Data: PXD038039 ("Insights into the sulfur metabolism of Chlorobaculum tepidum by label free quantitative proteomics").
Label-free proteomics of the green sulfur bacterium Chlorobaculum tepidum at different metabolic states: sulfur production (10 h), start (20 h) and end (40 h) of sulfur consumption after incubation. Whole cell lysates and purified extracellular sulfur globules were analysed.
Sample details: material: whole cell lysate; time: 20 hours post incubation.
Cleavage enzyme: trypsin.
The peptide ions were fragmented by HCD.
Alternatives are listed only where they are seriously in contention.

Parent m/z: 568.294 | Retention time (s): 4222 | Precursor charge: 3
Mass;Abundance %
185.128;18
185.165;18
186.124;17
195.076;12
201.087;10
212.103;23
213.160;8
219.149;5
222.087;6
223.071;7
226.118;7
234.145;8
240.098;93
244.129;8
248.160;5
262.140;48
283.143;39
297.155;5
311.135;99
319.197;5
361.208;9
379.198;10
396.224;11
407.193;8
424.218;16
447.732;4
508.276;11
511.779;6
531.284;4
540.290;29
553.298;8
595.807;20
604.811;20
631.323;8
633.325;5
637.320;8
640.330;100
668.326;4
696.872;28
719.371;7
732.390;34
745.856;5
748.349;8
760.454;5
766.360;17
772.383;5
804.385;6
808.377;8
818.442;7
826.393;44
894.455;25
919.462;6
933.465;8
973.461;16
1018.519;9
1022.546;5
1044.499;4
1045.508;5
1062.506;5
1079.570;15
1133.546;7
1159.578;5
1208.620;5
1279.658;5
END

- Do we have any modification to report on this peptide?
  Yes. Mods: cyclisation to pyroglutamate on the N-terminus.

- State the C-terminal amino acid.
  K, lysine.

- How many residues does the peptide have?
  Residues: 15.

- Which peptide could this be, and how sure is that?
  [-17.0265]-QQALAEGKKEEFVDK 99%

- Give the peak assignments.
  640.330 = y(11)^2 | 311.135 = b(3) | 240.098 = b(2) | 262.140 = y(2) | 283.143 = a(3) | 732.390 = y(13)^2 | 540.290 = y(9)^2 | 696.872 = y(12)^2 | 894.455 = y(7) | 212.103 = a(2) | 595.807 = y(10)-H2O^2 | 604.811 = y(10)^2 | 185.128 = internal AL | 186.124 = internal GK | 766.360 = y(6) | 424.218 = b(4) | 1079.570 = y(9) | 508.276 = y(4) | 396.224 = a(4) | 201.087 = internal AE | 361.208 = y(3) | 407.193 = b(4)-NH3 | 244.129 = y(2)-H2O | 637.320 = y(5) | 631.323 = y(11)-H2O^2 | 748.349 = y(6)-H2O | 223.071 = b(2)-NH3 | 511.779 = y(8)^2 | 222.087 = b(2)-H2O | 1279.658 = y(11) | 1208.620 = y(10) | 1022.546 = y(8) | 531.284 = y(9)-H2O^2 | 447.732 = y(7)^2
Likely interfering peptide: YFGTDYAATK/2 at m/z 568.77, with 248.160 = y(2) | 319.197 = y(3) | 553.298 = y(5) | 668.326 = y(6) | 826.393 = y(8) | 973.461 = y(9)